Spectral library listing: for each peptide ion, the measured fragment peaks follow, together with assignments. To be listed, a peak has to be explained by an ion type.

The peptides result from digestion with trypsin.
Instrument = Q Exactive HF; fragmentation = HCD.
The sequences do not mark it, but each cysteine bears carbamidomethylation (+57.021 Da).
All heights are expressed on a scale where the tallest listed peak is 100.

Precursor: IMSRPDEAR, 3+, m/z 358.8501
102.055 3 Imm-E
104.053 8 Imm-M
112.087 3 Imm-R-NH3
158.092 8 y1-NH3
175.119 52 y1
217.137 19 a2
246.156 31 y2
294.142 2 y5++
375.197 12 y3
415.708 53 y7++
456.219 3 int. SRPD
472.226 7 y8-H2O++
481.230 100 y8++
587.274 26 y5
813.392 6 y7-NH3
Match confidence: 0.99

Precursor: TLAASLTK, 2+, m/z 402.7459
129.102 21 y1-H2O
130.086 6 y1-NH3
147.112 12 y1
187.144 100 a2
197.128 2 b2-H2O
215.138 16 b2
230.113 4 int. AAS
248.161 10 y2
361.243 2 y3
448.275 4 y4
519.312 7 y5
572.337 4 y6-H2O
590.351 46 y6
703.427 2 y7
Match confidence: 0.99

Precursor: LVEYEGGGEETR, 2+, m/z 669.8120
102.055 10 Imm-E
136.076 9 Imm-Y
175.119 13 y1
185.165 100 a2
201.123 4 int. VE-CO
211.108 13 int. VE-H2O
213.160 53 b2
229.118 7 int. VE
265.118 14 int. EY-CO
275.103 11 int. EY-H2O
276.167 14 y2
293.114 12 int. EY
342.202 19 b3
392.181 2 int. VEY
404.148 2 int. EYE-H2O
405.209 5 y3
422.156 4 int. EYE
591.275 7 y5
648.297 13 y6
705.315 66 y7
816.343 5 y8-H2O
834.360 44 y8
997.424 45 y9
1108.462 9 y10-H2O
1126.467 58 y10
1225.530 2 y11
Match confidence: 0.99